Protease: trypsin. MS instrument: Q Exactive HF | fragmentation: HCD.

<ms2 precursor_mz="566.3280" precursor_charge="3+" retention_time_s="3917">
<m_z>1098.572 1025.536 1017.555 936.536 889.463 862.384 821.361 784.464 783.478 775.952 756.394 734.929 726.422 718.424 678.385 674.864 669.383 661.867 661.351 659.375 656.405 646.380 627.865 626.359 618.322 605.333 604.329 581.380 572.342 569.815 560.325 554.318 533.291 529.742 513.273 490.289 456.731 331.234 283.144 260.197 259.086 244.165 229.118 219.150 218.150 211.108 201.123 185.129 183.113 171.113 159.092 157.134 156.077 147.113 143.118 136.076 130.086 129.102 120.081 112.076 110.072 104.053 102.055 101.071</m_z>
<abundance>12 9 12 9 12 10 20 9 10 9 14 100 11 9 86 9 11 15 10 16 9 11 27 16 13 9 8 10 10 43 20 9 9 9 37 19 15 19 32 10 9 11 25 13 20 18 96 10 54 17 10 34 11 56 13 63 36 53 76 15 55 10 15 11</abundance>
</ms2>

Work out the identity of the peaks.
147.113 y1 | 218.150 y2 | 331.234 y3 | 581.380 y5 | 783.478 y7 | 627.865 y11^2+ | 678.385 y12^2+ | 734.929 y13^2+ | 490.289 y13^3+ | 784.464 y14^2+ | 229.118 b2 | 129.102 y1-H2O | 130.086 y1-NH3 | 669.383 y12-H2O^2+ | 726.422 y13-NH3^2+ | 775.952 y14-NH3^2+ | 211.108 b2-H2O | 1098.572 b10-H2O | 618.322 b11-H2O^2+ | 674.864 b12-H2O^2+ | 102.055 a1 | 201.123 a2 | 560.325 precursor-H2O^3+ | 157.134 internal LA-CO | 185.129 internal LA | 110.072 H immonium

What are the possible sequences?
EVLTSRLDTTHLLAK
Posterior probability: 99%
Other candidates: none